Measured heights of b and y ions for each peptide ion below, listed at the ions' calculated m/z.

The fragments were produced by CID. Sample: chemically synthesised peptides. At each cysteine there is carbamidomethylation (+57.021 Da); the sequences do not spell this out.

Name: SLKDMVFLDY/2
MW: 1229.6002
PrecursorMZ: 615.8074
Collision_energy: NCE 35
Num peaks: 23
182.0812 69 y1
201.1234 37 b2
288.1465 1 b5(2+)
297.1081 496 y2
329.2183 22 b3
410.1922 178 y3
411.2149 45 b7(2+)
444.2453 22 b4
467.7570 80 b8(2+)
515.7493 5 y8(2+)
525.2704 523 b9(2+)
557.2606 822 y4
572.2914 9 y9(2+)
575.2858 144 b5
656.3290 120 y5
674.3542 999 b6
787.3695 12 y6
821.4226 423 b7
902.3964 48 y7
934.5067 795 b8
1030.4915 140 y8
1049.5336 384 b9
1143.5754 1 y9

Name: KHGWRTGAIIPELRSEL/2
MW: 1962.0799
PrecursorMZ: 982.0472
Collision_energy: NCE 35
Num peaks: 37
323.1826 10 b3
348.1765 5 y3
504.2776 226 y4
504.2803 226 b9(2+)
509.2619 47 b4
535.3162 22 y9(2+)
560.8223 23 b10(2+)
599.3455 43 y11(2+)
609.3488 81 b11(2+)
617.3617 909 y5
665.3630 78 b5
673.8701 20 b12(2+)
727.9199 29 y13(2+)
730.4120 27 b13(2+)
746.4043 42 y6
766.4107 92 b6
808.4626 290 b14(2+)
820.9596 74 y14(2+)
823.4322 83 b7
843.4570 462 y7
849.4703 260 y15(2+)
894.4693 97 b8
916.4999 999 b16(2+)
917.9998 405 y16(2+)
956.5411 168 y8
1007.5533 73 b9
1069.6252 47 y9
1120.6375 425 b10
1140.6624 78 y10
1197.6837 138 y11
1217.6902 31 b11
1298.7314 232 y12
1346.7328 998 b12
1454.8325 5 y13
1459.8169 28 b13
1615.9180 11 b14
1697.9333 9 y15

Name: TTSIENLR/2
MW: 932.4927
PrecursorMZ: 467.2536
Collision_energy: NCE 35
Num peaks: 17
175.1190 139 y1
203.1026 250 b2
266.1479 7 y4(2+)
288.2030 25 y2
290.1347 40 b3
322.6899 9 y5(2+)
366.2060 98 y6(2+)
402.2459 123 y3
403.2187 233 b4
416.7298 122 y7(2+)
531.2885 867 y4
532.2613 210 b5
644.3726 138 y5
646.3043 11 b6
731.4046 999 y6
759.3883 14 b7
832.4523 6 y7

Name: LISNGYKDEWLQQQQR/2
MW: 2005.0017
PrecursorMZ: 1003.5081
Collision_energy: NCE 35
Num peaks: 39
303.1775 6 y2
428.2504 10 b4
431.2361 103 y3
446.2322 18 b8(2+)
485.2718 17 b5
510.7535 2 b9(2+)
558.2833 17 y8(2+)
559.2947 227 y4
648.3351 84 b6
660.3351 4 b11(2+)
679.8442 31 y10(2+)
687.3533 481 y5
724.3644 16 b12(2+)
761.3759 51 y11(2+)
776.4301 44 b7
788.3937 13 b13(2+)
789.8866 80 y12(2+)
800.4373 521 y6
846.9081 238 y13(2+)
852.4230 20 b14(2+)
890.4241 793 y14(2+)
891.4570 246 b8
916.4523 27 b15(2+)
946.9661 61 y15(2+)
986.5167 999 y7
1020.4996 104 b9
1115.5592 507 y8
1206.5790 94 b10
1230.5862 795 y9
1319.6631 167 b11
1358.6812 340 y10
1447.7216 88 b12
1521.7445 103 y11
1575.7802 40 b13
1578.7660 78 y12
1692.8088 21 y13
1703.8387 27 b14
1779.8409 67 y14
1831.8973 31 b15

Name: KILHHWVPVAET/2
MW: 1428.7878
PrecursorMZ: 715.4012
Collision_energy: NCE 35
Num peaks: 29
242.1863 10 b2
249.1081 4 y2
320.1452 15 y3
355.2704 16 b3
408.2374 1 b6(2+)
419.2137 3 y4
457.7716 13 b7(2+)
492.3293 51 b4
506.2980 25 b8(2+)
516.2664 473 y5
538.2696 7 y9(2+)
555.8322 95 b9(2+)
591.3508 180 b10(2+)
594.8116 7 y10(2+)
615.3348 56 y6
629.3882 63 b5
651.3537 21 y11(2+)
655.8720 999 b11(2+)
801.4141 24 y7
815.4675 77 b6
914.5359 805 b7
938.4730 60 y8
1011.5887 14 b8
1075.5320 36 y9
1110.6571 70 b9
1181.6942 47 b10
1188.6160 18 y10
1301.7001 8 y11
1310.7368 3 b11

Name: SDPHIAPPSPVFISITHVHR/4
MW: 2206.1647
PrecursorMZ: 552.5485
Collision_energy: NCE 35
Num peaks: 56
175.1190 35 y1
183.4399 9 y4(3+)
203.0663 92 b2
217.1225 4 y5(3+)
219.0926 5 b4(2+)
274.6562 18 y4(2+)
275.6346 11 b5(2+)
300.1190 15 b3
311.1532 125 b6(2+)
312.1779 30 y2
321.5225 6 y8(3+)
325.1801 27 y5(2+)
359.6796 176 b7(2+)
370.5453 19 y9(3+)
381.7221 18 y6(2+)
408.2060 94 b8(2+)
411.2463 38 y3
425.2381 55 y7(2+)
435.9191 999 y11(3+)
451.7220 339 b9(2+)
481.7802 58 y8(2+)
500.2484 39 b10(2+)
529.6316 574 y14(3+)
548.3052 12 y4
553.3106 1 y15(3+)
555.3143 25 y9(2+)
591.0053 9 y16(3+)
599.6492 6 b17(3+)
604.8486 187 y10(2+)
621.2991 295 b6
623.3168 43 b12(2+)
632.6720 22 b18(3+)
636.6916 14 y17(3+)
649.3528 49 y5
653.3749 366 y11(2+)
669.0425 439 y18(3+)
678.3583 21 b19(3+)
679.8588 21 b13(2+)
696.8909 208 y12(2+)
707.3848 19 y19(3+)
718.3519 33 b7
723.3748 13 b14(2+)
745.4174 249 y13(2+)
762.4370 21 y6
793.9437 87 y14(2+)
815.4046 8 b8
829.4623 8 y15(2+)
830.4407 15 b16(2+)
849.4689 28 y7
902.4366 124 b9
954.5338 2 y17(2+)
999.4894 1 b10
1003.0602 1 y18(2+)
1098.5579 5 b11
1109.6215 1 y9
1445.7423 1 b14

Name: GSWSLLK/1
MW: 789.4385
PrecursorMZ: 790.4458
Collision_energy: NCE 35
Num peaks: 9
260.1969 114 y2
331.1401 40 b3
373.2809 414 y3
418.1721 245 b4
460.3130 451 y4
531.2562 484 b5
644.3402 999 b6
646.3923 652 y5
733.4243 46 y6

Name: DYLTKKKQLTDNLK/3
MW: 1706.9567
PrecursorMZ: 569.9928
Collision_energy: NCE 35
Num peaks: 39
187.6235 7 y3(2+)
245.1370 1 y4(2+)
260.1969 26 y2
279.0975 293 b2
295.6609 8 y5(2+)
311.1658 2 b5(2+)
352.2029 3 y6(2+)
374.2398 241 y3
375.2133 46 b6(2+)
392.1816 70 b3
416.2322 19 y7(2+)
439.2607 124 b7(2+)
480.2797 118 y8(2+)
489.2667 71 y4
493.2293 84 b4
503.2900 141 b8(2+)
544.3271 173 y9(2+)
559.8320 54 b9(2+)
590.3144 217 y5
608.3746 238 y10(2+)
610.3559 96 b10(2+)
621.3243 11 b5
658.8984 999 y11(2+)
667.8694 222 b11(2+)
703.3985 277 y6
715.4405 858 y12(2+)
724.8908 178 b12(2+)
749.4192 75 b6
781.4329 604 b13(2+)
831.4570 124 y7
877.5142 53 b7
959.5520 78 y8
1005.5728 4 b8
1087.6470 46 y9
1118.6569 7 b9
1215.7419 2 y10
1219.7045 1 b10
1316.7897 1 y11
1334.7314 1 b11

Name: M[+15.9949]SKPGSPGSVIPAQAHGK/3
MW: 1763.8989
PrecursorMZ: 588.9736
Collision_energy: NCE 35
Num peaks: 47
171.1002 4 y3(2+)
182.0885 1 b3(2+)
204.1343 8 y2
235.0747 22 b2
259.1256 7 b5(2+)
306.1666 5 y6(2+)
341.1932 17 y3
351.1680 5 b7(2+)
354.6930 245 y7(2+)
363.1697 28 b3
379.6787 14 b8(2+)
411.2350 65 y8(2+)
412.2303 42 y4
423.1947 43 b9(2+)
460.2224 25 b4
460.7693 63 y9(2+)
472.7289 241 b10(2+)
504.2853 18 y10(2+)
517.2439 40 b5
529.2710 233 b11(2+)
540.2889 76 y5
577.7974 143 b12(2+)
581.3224 42 y12(2+)
604.2759 33 b6
611.3260 34 y6
613.3159 9 b13(2+)
624.8384 7 y13(2+)
653.3491 5 y14(2+)
677.3452 23 b14(2+)
701.3287 37 b7
701.8755 37 y15(2+)
708.3787 999 y7
712.8638 13 b15(2+)
758.3502 26 b8
765.9230 19 y16(2+)
781.3932 61 b16(2+)
809.4390 35 y17(2+)
809.9039 35 b17(2+)
821.4628 96 y8
845.3822 31 b9
920.5312 18 y9
944.4506 181 b10
1007.5632 3 y10
1057.5347 75 b11
1064.5847 3 y11
1154.5874 1 b12
1161.6375 1 y12

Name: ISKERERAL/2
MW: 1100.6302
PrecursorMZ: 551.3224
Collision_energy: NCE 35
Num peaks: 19
201.1234 7 b2
203.1390 13 y2
322.6956 95 y5(2+)
329.2183 11 b3
359.2401 97 y3
387.2169 3 y6(2+)
450.2565 155 b7(2+)
451.2643 58 y7(2+)
458.2609 47 b4
485.7751 251 b8(2+)
488.2827 41 y4
494.7803 999 y8(2+)
614.3621 28 b5
644.3839 56 y5
743.4046 87 b6
773.4265 8 y6
901.5214 7 y7
970.5428 1 b8
988.5534 4 y8

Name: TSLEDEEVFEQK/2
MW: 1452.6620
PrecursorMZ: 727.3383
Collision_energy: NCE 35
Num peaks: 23
275.1714 102 y2
302.1711 28 b3
390.2003 1 y6(2+)
404.2140 243 y3
431.2137 112 b4
512.2351 5 y8(2+)
546.2406 114 b5
551.2824 999 y4
576.7564 8 y9(2+)
650.3508 357 y5
675.2832 80 b6
676.8145 55 y11(2+)
779.3934 336 y6
804.3257 125 b7
903.3942 342 b8
908.4360 298 y7
1023.4630 713 y8
1050.4626 220 b9
1152.5055 475 y9
1179.5052 119 b10
1265.5896 162 y10
1307.5637 84 b11
1352.6216 6 y11

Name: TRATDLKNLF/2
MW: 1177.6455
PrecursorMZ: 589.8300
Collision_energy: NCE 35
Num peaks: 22
166.0863 4 y1
258.1561 32 b2
273.1375 1 b5(2+)
279.1703 62 y2
329.1932 18 b3
375.2133 17 y6(2+)
393.7271 148 b7(2+)
430.2408 65 b4
450.7485 289 b8(2+)
461.2556 3 y8(2+)
507.2906 999 b9(2+)
521.3082 75 y4
539.3062 8 y9(2+)
545.2678 795 b5
634.3923 383 y5
658.3519 441 b6
749.4192 12 y6
786.4468 698 b7
850.4669 6 y7
900.4897 102 b8
921.5040 27 y8
1013.5738 26 b9

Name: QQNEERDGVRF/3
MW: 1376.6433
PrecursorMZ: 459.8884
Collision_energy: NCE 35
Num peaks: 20
166.0863 25 y1
211.1315 8 y3(2+)
257.1244 14 b2
297.1557 6 y5(2+)
322.1874 35 y2
371.1674 5 b3
375.2063 162 y6(2+)
393.1805 38 b6(2+)
421.2558 32 y3
439.7276 999 y7(2+)
450.6939 60 b7(2+)
478.2773 72 y4
479.2047 20 b8(2+)
500.2100 21 b4
504.2489 172 y8(2+)
528.7389 3 b9(2+)
561.2703 349 y9(2+)
593.3042 47 y5
625.2996 21 y10(2+)
629.2526 2 b5

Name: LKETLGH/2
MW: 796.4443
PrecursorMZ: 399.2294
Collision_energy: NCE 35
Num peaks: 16
156.0768 104 y1
213.0982 102 y2
214.1186 12 y4(2+)
242.1863 283 b2
278.6399 3 y5(2+)
293.1840 8 b5(2+)
321.6947 78 b6(2+)
326.1823 67 y3
342.6874 385 y6(2+)
371.2289 457 b3
427.2299 162 y4
472.2766 25 b4
556.2725 999 y5
585.3607 43 b5
642.3821 57 b6
684.3675 62 y6